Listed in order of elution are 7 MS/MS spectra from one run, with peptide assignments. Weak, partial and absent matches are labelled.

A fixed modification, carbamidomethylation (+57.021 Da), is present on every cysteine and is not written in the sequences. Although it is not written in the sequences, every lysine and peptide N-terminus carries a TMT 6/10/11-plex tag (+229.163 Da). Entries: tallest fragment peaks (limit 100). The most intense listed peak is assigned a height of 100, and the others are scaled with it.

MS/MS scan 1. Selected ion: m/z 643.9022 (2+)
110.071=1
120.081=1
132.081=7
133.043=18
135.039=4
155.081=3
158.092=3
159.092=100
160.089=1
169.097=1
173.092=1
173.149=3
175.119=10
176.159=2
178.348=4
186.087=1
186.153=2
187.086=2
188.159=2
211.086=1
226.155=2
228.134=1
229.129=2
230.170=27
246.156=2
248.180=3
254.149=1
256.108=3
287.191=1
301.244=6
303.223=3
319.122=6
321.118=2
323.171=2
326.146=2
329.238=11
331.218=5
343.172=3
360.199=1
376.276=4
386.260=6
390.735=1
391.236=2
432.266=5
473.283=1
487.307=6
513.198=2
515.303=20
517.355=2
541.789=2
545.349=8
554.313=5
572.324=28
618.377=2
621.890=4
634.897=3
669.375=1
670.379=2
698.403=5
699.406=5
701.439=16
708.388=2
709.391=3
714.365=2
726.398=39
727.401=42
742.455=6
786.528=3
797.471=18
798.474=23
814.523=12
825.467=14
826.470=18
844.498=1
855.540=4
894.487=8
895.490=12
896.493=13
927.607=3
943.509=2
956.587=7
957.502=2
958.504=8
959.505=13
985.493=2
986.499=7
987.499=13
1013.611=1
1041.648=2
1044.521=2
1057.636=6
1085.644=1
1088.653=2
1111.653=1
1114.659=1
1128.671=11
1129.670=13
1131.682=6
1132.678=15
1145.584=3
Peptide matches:
#1 TTLVGLLNAR, probability 90%
Mods: only the fixed ones | Precursor error: -1.7 ppm | Explained intensity: 17% | Measured neutral mass: 1285.790 Da
Matched peaks: y1 175.119; y2 246.156; y3 360.199; y4 473.283; y7 742.455; y8 855.540; y9 956.587; b1 331.218; b2 432.266; b3 545.349; b5 701.439; b6 814.523; b7 927.607; b8 1041.648; y1-NH3 158.092; y2-NH3 229.129; y3-NH3 343.172; a1 303.223; a3 517.355; a6 786.528; prec-H2O++ 634.897; tag ion 230.170

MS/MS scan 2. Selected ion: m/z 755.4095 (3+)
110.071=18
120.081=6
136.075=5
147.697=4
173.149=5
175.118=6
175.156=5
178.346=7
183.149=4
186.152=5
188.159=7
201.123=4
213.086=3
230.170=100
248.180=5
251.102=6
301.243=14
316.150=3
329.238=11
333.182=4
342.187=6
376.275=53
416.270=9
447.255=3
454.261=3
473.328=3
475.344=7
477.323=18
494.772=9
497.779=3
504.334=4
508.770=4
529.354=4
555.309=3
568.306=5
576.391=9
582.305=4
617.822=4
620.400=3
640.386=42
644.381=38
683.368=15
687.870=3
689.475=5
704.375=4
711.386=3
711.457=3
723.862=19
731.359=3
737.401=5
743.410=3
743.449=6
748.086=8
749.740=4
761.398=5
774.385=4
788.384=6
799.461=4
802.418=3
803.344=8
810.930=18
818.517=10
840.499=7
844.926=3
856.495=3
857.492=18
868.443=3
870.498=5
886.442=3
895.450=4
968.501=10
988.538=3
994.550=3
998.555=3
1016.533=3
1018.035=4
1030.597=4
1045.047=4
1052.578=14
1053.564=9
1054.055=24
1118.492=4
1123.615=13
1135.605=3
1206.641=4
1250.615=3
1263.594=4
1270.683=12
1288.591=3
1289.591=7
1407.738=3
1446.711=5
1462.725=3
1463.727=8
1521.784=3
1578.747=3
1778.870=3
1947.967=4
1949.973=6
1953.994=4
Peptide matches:
#1 VSLDVNHFAPDELTVK and a sodium ion in place of a proton (+21.982 Da), position not fixed by the fragments, probability 90%
Measured neutral mass: 2263.207 Da
Matched peaks: y1 376.275; y2 475.344; y3 576.391; y4 689.475; y5 818.517; y7 1052.578; y8 1123.615; y9 1270.683; y10 1407.738; y10++ 704.375; y11 1521.784; y11++ 761.398; y12++ 810.930; y13++ 868.443; y15++ 968.501; b1 329.238; b2 416.270; b3 529.354; b4 644.381; b5 743.449; b6 857.492; b7 994.550; b7++ 497.779; b11 1446.711; b11++ 723.862; b12++ 788.384; b13++ 844.926; b14++ 895.450; y12-NH3++ 802.418; b14-H2O++ 886.442; a1 301.243; prec-NH3+++ 749.740; internal SL 201.123; internal SLD 316.150; imm(H) 110.071; imm(F) 120.081; tag ion 230.170

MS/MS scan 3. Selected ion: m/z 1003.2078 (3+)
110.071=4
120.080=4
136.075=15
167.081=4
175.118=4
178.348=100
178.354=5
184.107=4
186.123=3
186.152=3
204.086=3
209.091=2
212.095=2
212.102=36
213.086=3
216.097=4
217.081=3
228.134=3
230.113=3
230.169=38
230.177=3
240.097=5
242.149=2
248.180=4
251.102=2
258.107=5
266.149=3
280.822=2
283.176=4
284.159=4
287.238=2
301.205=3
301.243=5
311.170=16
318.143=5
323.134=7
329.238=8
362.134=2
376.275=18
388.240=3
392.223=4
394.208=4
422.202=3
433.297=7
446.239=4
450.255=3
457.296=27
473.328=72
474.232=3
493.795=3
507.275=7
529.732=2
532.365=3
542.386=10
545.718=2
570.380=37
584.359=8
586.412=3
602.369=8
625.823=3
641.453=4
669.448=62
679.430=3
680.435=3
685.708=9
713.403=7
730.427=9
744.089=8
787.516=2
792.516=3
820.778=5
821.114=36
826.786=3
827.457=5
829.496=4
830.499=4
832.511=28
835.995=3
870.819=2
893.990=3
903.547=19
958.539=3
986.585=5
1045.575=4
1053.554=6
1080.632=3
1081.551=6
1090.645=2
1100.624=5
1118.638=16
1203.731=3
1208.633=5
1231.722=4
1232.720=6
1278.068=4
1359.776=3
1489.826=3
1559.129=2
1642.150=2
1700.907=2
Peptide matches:
#1 VQLVYATNIQEPNVYSEVQEPK with an M+1 precursor, probability 55%
#2 VQLVYATNIQEPN[+0.9840]VYSEVQEPK, probability 40%
The extra dalton could be deamidation or an isotope peak.
Organism: Mus musculus | Measured neutral mass: 3006.602 Da (M+1 peak)
Matched peaks for the first candidate: y1 376.275; y2 473.328; y3 602.369; y4 730.427; y5 829.496; y6 958.539; y7 1045.575; y8 1208.633; b1 329.238; b2 457.296; b3 570.380; b4 669.448; b5 832.511; b6 903.547; b8 1118.638; b9 1231.722; b10 1359.776; y3-H2O 584.359; y4-NH3 713.403; b7-H2O 986.585; b8-H2O 1100.624; a1 301.243; a3 542.386; a4 641.453; a8 1090.645; a9 1203.731; internal PN-CO 184.107; internal PN 212.102; internal TN 216.097; internal SE 217.081; internal NI 228.134; internal QE-CO 230.113; internal QE-H2O 240.097; internal QL 242.149; internal YS 251.102; internal QE 258.107; internal PNV 311.170; internal PNVY 474.232; imm(Y) 136.075; tag ion 230.169; y5 isotope 830.499; b9 isotope 1232.720

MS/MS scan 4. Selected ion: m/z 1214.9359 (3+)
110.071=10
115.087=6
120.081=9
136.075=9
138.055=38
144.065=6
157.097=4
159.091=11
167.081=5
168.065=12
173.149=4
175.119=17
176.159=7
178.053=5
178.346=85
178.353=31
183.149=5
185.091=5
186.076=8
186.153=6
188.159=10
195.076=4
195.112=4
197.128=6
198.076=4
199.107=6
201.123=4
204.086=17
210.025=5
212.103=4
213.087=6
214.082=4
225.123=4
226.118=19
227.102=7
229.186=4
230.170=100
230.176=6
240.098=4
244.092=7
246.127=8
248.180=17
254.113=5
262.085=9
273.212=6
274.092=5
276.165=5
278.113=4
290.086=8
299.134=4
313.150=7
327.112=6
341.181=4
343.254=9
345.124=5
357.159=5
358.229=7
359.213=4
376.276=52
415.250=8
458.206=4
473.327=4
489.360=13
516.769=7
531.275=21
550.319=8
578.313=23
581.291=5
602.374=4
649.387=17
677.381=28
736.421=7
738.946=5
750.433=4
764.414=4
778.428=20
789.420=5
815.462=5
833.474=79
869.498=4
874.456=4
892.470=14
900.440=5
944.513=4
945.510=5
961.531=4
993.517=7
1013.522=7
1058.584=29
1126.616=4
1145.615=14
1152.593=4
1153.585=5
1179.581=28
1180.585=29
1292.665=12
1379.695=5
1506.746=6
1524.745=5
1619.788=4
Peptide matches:
#1 QGYVTNTGEISGSITCLQN[+0.9840]GWSPQPSCIK with an M+1 precursor, probability 80%
#2 QGYVTNTGEISGSITCLQ[+0.9840]NGWSPQPSCIK with an M+1 precursor, probability 5%
Measured neutral mass: 3641.786 Da (M+1 peak)
Matched peaks for the first candidate: y1 376.276; y2 489.360; y3 649.387; y4 736.421; y5 833.474; y6 961.531; y7 1058.584; y8 1145.615; b1 358.229; b2 415.250; b3 578.313; b4 677.381; b5 778.428; b6 892.470; b7 993.517; b9 1179.581; b10 1292.665; b11 1379.695; y5-H2O 815.462; y6-NH3 944.513; b6-H2O 874.456; a3 550.319; a5 750.433; internal SPQ 313.150; internal PSC-H2O 327.112; internal PSC 345.124; internal PSCI 458.206; imm(Y) 136.075; imm(W) 159.091; tag ion 230.170; y6-NH3 isotope 945.510; b9 isotope 1180.585

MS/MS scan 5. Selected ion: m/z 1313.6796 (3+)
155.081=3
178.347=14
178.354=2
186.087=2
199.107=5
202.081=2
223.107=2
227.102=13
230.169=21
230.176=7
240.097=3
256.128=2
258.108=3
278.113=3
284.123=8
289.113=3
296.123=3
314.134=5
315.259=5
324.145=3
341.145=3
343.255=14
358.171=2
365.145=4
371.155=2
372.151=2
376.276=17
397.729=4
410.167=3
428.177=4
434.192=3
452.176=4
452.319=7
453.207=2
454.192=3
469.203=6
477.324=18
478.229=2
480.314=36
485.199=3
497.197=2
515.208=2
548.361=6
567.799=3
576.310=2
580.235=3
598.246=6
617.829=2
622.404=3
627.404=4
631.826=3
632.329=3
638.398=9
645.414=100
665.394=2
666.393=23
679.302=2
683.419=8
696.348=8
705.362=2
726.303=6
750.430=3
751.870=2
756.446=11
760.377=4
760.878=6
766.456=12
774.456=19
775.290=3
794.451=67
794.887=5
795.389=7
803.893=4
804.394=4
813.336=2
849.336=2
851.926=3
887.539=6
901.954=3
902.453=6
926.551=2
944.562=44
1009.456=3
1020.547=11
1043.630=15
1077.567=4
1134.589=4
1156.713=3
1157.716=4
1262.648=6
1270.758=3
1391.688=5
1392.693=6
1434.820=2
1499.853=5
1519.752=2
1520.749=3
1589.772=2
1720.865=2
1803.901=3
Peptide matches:
#1 LHWQPEGGQEQSLTLGPESNSYNLVGLEPATK with an M+1 precursor, probability 90%
#2 LHWQPEGGQEQSLTLGPESN[+0.9840]SYNLVGLEPATK, probability 5%
The extra dalton could be deamidation or an isotope peak.
Mods: only the fixed ones | Explained intensity: 87% | Organism: Mus musculus | Measured neutral mass: 3938.017 Da (M+1 peak)
Matched peaks for the first candidate: y1 376.276; y2 477.324; y3 548.361; y4 645.414; y5 774.456; y6 887.539; y7 944.562; y8 1043.630; y9 1156.713; y10 1270.758; b1 343.255; b2 480.314; b3 666.393; b4 794.451; b4++ 397.729; b6 1020.547; b7 1077.567; b8 1134.589; b8++ 567.799; b9 1262.648; b9++ 631.826; b10 1391.688; b10++ 696.348; b11 1519.752; b11++ 760.377; b12++ 803.893; y4-H2O 627.404; y5-H2O 756.446; y7-H2O 926.551; y30-H2O++ 1720.865; b11-NH3++ 751.870; b12-H2O++ 794.887; b13-NH3++ 851.926; b14-NH3 1803.901; b14-H2O++ 901.954; b14-NH3++ 902.453; a1 315.259; a2 452.319; a3 638.398; a4 766.456; internal GP 155.081; internal GQ 186.087; internal PE-CO 199.107; internal SN 202.081; internal PE 227.102; internal QE-H2O 240.097; internal QE 258.108; internal YN 278.113; internal PEG 284.123; internal SNS 289.113; internal PES-H2O 296.123; internal PES 314.134; internal HW 324.145; internal PEGG 341.145; internal NSY 365.145; internal GPES 371.155; internal EGGQ 372.151; internal PESN 428.177; internal SNSY 452.176; internal PEGGQ 469.203; internal SYNL 478.229; internal PESNS 515.208; internal PEGGQE 598.246; tag ion 230.169; b9++ isotope 632.329; b11++ isotope 760.878; b12-H2O++ isotope 795.389; b12++ isotope 804.394; y9 isotope 1157.716; b10 isotope 1392.693; b11 isotope 1520.749

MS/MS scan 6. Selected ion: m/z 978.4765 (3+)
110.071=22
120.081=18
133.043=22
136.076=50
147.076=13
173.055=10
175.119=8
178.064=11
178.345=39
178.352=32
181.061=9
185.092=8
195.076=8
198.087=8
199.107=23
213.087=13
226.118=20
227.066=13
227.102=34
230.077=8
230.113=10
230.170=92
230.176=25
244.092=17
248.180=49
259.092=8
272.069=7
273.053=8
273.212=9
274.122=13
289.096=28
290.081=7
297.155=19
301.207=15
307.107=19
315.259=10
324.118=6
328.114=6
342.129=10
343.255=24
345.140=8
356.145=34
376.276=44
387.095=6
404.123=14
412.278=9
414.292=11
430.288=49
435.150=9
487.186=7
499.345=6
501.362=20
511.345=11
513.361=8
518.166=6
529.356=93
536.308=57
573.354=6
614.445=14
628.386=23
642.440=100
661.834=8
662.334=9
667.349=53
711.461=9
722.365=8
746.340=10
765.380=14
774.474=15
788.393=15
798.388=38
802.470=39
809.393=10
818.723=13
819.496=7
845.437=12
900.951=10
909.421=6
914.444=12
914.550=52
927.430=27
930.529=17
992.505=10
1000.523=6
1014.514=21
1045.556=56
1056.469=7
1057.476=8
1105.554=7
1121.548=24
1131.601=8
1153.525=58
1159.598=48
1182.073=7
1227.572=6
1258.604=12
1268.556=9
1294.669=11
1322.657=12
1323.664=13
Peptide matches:
#1 LSVLCQDNYLTQDPEEMMCK with an M+1 precursor, probability 90%
Mods: only the fixed ones | Explained intensity: 64% | Organism: Mus musculus | Measured neutral mass: 2932.408 Da (M+1 peak)
Matched peaks: y1 376.276; y2 536.308; y3 667.349; y4 798.388; y5 927.430; y6 1056.469; y7 1153.525; y8 1268.556; b1 343.255; b2 430.288; b3 529.356; b4 642.440; b5 802.470; b6 930.529; b7 1045.556; b8 1159.598; b9 1322.657; y5-H2O 909.421; b2-H2O 412.278; b3-H2O 511.345; a1 315.259; a3 501.362; a4 614.445; a5 774.474; a8 1131.601; a9 1294.669; internal DP-CO 185.092; internal PE-CO 199.107; internal DP 213.087; internal PE 227.102; internal DN 230.077; internal TQ 230.113; internal QD 244.092; internal EE 259.092; internal LC 274.122; internal CQ 289.096; internal DPE-H2O 324.118; internal DPE 342.129; internal TQD 345.140; internal PEE 356.145; internal CQD 404.123; internal PEEM 487.186; internal CQDN 518.166; imm(C(cam)) 133.043; imm(Y) 136.076; tag ion 230.170; y6 isotope 1057.476; b9 isotope 1323.664

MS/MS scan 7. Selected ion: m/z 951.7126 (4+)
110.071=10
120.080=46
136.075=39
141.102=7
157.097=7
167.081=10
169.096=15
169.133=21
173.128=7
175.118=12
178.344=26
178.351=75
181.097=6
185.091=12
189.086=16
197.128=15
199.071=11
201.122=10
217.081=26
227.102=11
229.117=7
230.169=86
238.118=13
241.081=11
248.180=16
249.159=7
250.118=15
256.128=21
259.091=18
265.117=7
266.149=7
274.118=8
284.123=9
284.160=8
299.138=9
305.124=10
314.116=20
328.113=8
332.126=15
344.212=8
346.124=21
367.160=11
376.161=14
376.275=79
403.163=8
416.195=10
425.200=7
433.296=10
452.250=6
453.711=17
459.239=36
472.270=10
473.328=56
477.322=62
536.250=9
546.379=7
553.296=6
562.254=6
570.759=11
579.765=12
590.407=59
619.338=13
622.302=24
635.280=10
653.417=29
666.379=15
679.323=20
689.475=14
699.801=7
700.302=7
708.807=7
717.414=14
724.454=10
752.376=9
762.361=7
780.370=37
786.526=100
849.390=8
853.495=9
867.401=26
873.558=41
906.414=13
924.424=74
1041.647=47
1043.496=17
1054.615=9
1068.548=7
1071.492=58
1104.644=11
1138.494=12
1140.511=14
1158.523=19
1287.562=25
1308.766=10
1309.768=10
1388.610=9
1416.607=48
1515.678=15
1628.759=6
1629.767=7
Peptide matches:
#1 NDYGTSGFSEEVLYYTSGCAPSM[+15.9949]PASPVLTK with an M+1 precursor, probability 80%
#2 NDYGTSGFSEEVLYYTSGCAP[+15.9949]SMPASPVLTK with an M+1 precursor, probability 15%
The peaks do not settle the modification site.
Organism: Homo sapiens | Measured neutral mass: 3802.821 Da (M+1 peak)
Matched peaks for the first candidate: y1 376.275; y2 477.322; y3 590.407; y4 689.475; y5 786.526; y6 873.558; y8 1041.647; b1 344.212; b2 459.239; b3 622.302; b4 679.323; b5 780.370; b6 867.401; b7 924.424; b8 1071.492; b9 1158.523; b10 1287.562; b11 1416.607; b12 1515.678; b13 1628.759; y11-CH4SO 1308.766; b5-H2O 762.361; b6-H2O 849.390; b7-H2O 906.414; b9-H2O 1140.511; a5 752.376; a8 1043.496; a11 1388.610; internal AP-CO 141.102; internal PS-CO 157.097; internal PS-H2O 167.081; internal AP 169.096; internal PV-CO 169.133; internal PS 185.091; internal TS 189.086; internal PV 197.128; internal SE-H2O 199.071; internal EV-CO 201.122; internal SE 217.081; internal EV 229.117; internal APS-H2O 238.118; internal EE-H2O 241.081; internal APS 256.128; internal EE 259.091; internal YT 265.117; internal SPV-H2O 266.149; internal SPV 284.160; internal PSM[+15.9949]-H2O 314.116; internal SEE-H2O 328.113; internal PSM[+15.9949] 332.126; internal SEE 346.124; internal APSM[+15.9949] 403.163; internal PASPV 452.250; imm(F) 120.080; imm(Y) 136.075; tag ion 230.169; y11-CH4SO isotope 1309.768; b13 isotope 1629.767

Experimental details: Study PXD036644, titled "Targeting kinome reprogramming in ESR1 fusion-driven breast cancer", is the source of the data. Species listed for the study: Homo sapiens and Mus musculus. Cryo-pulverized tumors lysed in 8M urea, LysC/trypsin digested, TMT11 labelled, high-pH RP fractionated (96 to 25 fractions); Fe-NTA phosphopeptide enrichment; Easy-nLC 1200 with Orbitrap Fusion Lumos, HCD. Recorded for this sample: material: patient-derived xenograft tumor; clinical group: ER-positive breast cancer; fraction: 04. The proteins underwent trypsin digestion. Fragmentation was done with HCD.